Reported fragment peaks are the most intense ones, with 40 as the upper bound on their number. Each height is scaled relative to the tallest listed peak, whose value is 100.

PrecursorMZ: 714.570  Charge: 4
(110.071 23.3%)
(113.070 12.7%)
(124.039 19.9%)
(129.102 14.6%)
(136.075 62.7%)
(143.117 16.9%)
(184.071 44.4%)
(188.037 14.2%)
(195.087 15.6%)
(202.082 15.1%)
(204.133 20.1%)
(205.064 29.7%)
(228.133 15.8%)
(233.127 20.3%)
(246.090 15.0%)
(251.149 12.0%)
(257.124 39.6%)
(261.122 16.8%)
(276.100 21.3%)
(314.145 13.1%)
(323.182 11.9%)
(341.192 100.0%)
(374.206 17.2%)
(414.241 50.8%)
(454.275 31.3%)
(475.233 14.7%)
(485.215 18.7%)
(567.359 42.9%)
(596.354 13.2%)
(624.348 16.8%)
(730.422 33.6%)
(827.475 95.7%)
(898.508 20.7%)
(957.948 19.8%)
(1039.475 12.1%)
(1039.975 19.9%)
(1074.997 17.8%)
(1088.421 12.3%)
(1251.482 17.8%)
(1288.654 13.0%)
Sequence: GSGMGLGM[+15.9949]AYSNC[+57.0215]QHDFQAPYLLHGK
Certainty: likely
Close rivals: GSGM[+15.9949]GLGMAYSNC[+57.0215]QHDFQAPYLLHGK - unlikely
Too few site-determining ions to place the modification firmly.
From protein: MICOS complex subunit MIC10 (MICOS10, Q5TGZ0)
Position in protein: 46-71
Protein's organism: Homo sapiens
Measured neutral mass: 2854.251 Da
Identified fragments for the leading candidate: imm. H at 110.07, y1-H2O at 129.10, imm. Y at 136.08, b3-H2O at 184.07, int HG at 195.09, b3 at 202.08, y2 at 204.13, int GM[+15.9949] at 205.06, int GLG at 228.13, int PY-CO at 233.13, int GMG at 246.09, int LH at 251.15, int PY at 261.12, int SGM at 276.10, y3-H2O at 323.18, y3 at 341.19, int PYL at 374.21, y7(2+) at 414.24, y4 at 454.28, b6-H2O at 485.22, y5 at 567.36, int PYLLH at 624.35, y6 at 730.42, y7 at 827.48, y8 at 898.51, y16(2+) at 957.95, y17(2+) at 1039.48, y17(2+)+i at 1039.98, y18(2+) at 1075.00, y11 at 1288.65

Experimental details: Origin (species): Homo sapiens. Experimental condition: clinical group: histologically normal; time: adult; material: heart; extract: SDS-PAGE gel protein fractionation; method: gel fractionation, LTQ Orbitrap Elite; fraction: 22. Fragmented using HCD.